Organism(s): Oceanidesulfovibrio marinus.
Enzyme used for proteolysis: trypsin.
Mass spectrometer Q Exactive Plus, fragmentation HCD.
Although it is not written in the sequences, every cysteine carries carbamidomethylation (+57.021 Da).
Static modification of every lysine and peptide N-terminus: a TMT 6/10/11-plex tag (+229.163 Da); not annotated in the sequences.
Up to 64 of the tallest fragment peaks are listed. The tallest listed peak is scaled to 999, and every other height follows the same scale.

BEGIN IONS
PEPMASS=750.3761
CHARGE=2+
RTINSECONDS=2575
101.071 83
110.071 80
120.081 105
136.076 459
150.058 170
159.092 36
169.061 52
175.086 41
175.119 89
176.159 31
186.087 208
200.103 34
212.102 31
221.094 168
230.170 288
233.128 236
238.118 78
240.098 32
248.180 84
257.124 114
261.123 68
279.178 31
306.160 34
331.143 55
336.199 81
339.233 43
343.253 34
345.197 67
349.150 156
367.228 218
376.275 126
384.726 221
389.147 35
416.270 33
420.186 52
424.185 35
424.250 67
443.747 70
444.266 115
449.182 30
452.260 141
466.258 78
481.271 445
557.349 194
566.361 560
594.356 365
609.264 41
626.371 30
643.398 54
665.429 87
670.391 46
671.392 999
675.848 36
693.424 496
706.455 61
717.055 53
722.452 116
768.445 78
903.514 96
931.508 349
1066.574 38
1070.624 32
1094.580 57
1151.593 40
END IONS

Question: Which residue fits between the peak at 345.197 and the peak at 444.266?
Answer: Gap 99.069: valine (V), residue mass 99.068.

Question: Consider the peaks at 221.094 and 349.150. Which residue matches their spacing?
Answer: Between the peaks lies a gap of 128.056, matching glutamine (Q), for which the residue mass is 128.059.

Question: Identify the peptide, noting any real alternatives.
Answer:
* DVLNPYYGQAM | 99%

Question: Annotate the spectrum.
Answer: 101.071 -> immonium Q, 136.076 -> immonium Y, 150.058 -> y1, 221.094 -> y2, 230.170 -> whole tag, 257.124 -> GQA internal, 331.143 -> y3-H2O, 345.197 -> b1, 349.150 -> y3, 389.147 -> y4-NH3, 416.270 -> a2, 420.186 -> YGQA internal, 424.185 -> PYY internal, 444.266 -> b2, 557.349 -> b3, 609.264 -> PYYGQ internal, 643.398 -> a4, 671.392 -> b4, 768.445 -> b5, 903.514 -> a6, 931.508 -> b6, 1066.574 -> a7, 1094.580 -> b7, 1151.593 -> b8